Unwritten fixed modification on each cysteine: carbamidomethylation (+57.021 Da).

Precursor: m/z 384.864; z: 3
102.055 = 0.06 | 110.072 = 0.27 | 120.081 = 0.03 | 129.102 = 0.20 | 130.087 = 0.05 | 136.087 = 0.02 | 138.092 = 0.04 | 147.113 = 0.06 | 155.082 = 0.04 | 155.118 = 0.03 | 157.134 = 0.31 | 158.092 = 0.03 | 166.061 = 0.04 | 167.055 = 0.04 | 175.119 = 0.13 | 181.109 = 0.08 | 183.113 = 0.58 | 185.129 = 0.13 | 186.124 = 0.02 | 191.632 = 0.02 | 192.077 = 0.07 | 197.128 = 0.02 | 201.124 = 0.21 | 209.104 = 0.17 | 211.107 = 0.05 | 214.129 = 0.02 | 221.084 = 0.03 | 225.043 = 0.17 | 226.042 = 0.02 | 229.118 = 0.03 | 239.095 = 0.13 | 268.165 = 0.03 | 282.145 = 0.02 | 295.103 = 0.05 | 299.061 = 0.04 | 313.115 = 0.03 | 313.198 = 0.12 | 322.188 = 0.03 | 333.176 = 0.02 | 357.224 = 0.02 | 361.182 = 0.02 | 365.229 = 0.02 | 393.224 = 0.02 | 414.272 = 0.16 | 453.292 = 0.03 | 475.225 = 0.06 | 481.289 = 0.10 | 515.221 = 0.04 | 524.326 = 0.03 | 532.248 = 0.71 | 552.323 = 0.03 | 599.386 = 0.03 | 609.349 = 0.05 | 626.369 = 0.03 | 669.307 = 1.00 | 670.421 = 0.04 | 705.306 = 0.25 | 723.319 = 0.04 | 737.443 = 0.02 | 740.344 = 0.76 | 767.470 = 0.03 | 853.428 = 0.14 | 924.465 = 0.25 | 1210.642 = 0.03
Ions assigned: y1 +R 175.119 | y3 +GE 361.182 | y4 +N 475.225 | y5 +G 532.248 | y6 +H 669.307 | y7 +A 740.344 | y8 +I 853.428 | y9 +A 924.465 | b2 +EV 229.118 | y1-NH3 158.092 | y5-NH3 515.221 | y7-NH3 723.319 | b2-H2O 211.107 | b3-H2O 282.145 | a1 102.055 | a2 201.124 | internal AI-CO 157.134 | internal AH-CO 181.109 | internal AI 185.129 | internal AH 209.104 | internal IAH 322.188 | internal AIAH 393.224 | Imm-H 110.072
Likeliest peptide: EVAIAHGNGER (99%)
Mods: none | Formula: C47H77N17O17 | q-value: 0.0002 | Source protein: Amidinotransferase (Tb04.2L9.440, Q581V1) | Organism: Trypanosoma brucei

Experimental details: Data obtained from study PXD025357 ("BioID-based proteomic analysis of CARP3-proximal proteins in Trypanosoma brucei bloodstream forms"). The sample comes from Trypanosoma brucei. Recorded for this sample: material: cells; time: bloodstream form. Proteolysis: trypsin. The data come from Q Exactive. The peak lists were processed by MaxQuant, which moves fragments of known charge to their 1+ m/z.